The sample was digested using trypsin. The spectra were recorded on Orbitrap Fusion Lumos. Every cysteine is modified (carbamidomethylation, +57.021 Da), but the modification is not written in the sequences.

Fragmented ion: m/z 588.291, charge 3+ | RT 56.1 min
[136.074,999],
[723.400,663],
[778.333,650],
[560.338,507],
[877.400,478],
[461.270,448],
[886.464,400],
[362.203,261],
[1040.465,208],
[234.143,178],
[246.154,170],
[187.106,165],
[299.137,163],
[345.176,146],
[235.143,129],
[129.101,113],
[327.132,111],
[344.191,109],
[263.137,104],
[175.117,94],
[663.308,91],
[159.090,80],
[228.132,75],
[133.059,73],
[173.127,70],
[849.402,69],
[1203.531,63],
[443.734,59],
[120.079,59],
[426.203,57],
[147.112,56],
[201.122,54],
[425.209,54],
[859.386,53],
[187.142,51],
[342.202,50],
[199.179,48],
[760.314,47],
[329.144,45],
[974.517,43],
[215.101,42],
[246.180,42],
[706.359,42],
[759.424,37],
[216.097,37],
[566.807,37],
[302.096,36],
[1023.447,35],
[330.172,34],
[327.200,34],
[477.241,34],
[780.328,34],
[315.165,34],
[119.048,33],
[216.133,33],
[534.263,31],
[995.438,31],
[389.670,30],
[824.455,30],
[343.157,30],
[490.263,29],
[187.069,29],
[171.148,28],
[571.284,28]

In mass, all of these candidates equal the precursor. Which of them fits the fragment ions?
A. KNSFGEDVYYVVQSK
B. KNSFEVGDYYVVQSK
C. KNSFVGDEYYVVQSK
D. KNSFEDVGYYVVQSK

Best fit: A

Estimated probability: 99%
Peak assignments: 136.07 is imm Y, 723.40 is y6, 778.33 is b7, 560.34 is y5, 877.40 is b8, 461.27 is y4, 886.46 is y7, 362.20 is y3, 1040.47 is b9, 234.14 is y2, 187.11 is int. DV-CO, 299.14 is int. YY-CO, 345.18 is y3-NH3, 235.14 is int. VY-CO, 129.10 is y1-H2O, 327.13 is int. YY, 344.19 is y3-H2O, 263.14 is int. VY, 663.31 is b6, 228.13 is int. VQ, 849.40 is a8, 1203.53 is b10, 443.73 is y7++, 120.08 is imm F, 426.20 is int. VYY, 147.11 is y1, 859.39 is b8-H2O, 760.31 is b7-H2O, 215.10 is int. DV, 216.10 is int. QS, 302.10 is int. GED, 1023.45 is b9-NH3, 330.17 is b3, 327.20 is int. VVQ, 477.24 is b4, 315.17 is int. VQS, 216.13 is y2-H2O, 534.26 is b5, 389.67 is b7++, 490.26 is int. YVVQ, 187.07 is int. GE